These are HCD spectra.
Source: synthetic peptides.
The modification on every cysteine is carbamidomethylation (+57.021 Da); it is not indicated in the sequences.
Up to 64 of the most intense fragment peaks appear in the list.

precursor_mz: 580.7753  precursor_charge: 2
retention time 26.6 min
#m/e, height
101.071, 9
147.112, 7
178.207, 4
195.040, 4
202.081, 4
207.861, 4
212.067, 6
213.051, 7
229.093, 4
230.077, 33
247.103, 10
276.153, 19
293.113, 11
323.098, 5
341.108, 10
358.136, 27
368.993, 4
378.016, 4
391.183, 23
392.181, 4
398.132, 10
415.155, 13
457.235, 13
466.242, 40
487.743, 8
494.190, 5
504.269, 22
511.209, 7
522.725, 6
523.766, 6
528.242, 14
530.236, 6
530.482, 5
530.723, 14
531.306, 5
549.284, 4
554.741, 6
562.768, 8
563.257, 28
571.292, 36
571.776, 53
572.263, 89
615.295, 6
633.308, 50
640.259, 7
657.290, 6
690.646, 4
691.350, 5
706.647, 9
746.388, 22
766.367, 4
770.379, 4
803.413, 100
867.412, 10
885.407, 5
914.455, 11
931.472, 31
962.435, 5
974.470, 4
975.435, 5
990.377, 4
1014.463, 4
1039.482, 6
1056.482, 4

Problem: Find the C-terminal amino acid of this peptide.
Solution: Lysine, written K.

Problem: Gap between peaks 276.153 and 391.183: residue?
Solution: Between the peaks lies a gap of 115.030, matching aspartate (D), for which the residue mass is 115.027.

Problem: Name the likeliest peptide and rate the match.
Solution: DNQGLELDEK
Certainty: 99%
Next best: nothing close

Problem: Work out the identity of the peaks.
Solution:
m/z 803.413: y7
m/z 572.263: prec-NH3++
m/z 571.776: prec-H2O++
m/z 633.308: y5
m/z 466.242: y8++
m/z 230.077: b2
m/z 931.472: y8
m/z 358.136: b3
m/z 391.183: y3
m/z 504.269: y4
m/z 746.388: y6
m/z 276.153: y2
m/z 528.242: b5
m/z 457.235: y8-H2O++
m/z 415.155: b4
m/z 914.455: y8-NH3
m/z 398.132: b4-NH3
m/z 341.108: b3-NH3
m/z 101.071: Q immonium
m/z 511.209: b5-NH3
m/z 147.112: y1
m/z 213.051: b2-NH3
m/z 640.259: b6-NH3
m/z 212.067: b2-H2O
m/z 615.295: y5-H2O
m/z 657.290: b6
m/z 885.407: b8
m/z 202.081: a2
m/z 770.379: b7

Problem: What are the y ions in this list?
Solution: y1, y2, y3, y4, y5, y6, y7 and y8.

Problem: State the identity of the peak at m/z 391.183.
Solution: That's y3 at m/z 391.183, in other words the last 3 residues (DEK), charge 1+.

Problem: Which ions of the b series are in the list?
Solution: b2, b3, b4, b5, b6, b7 and b8.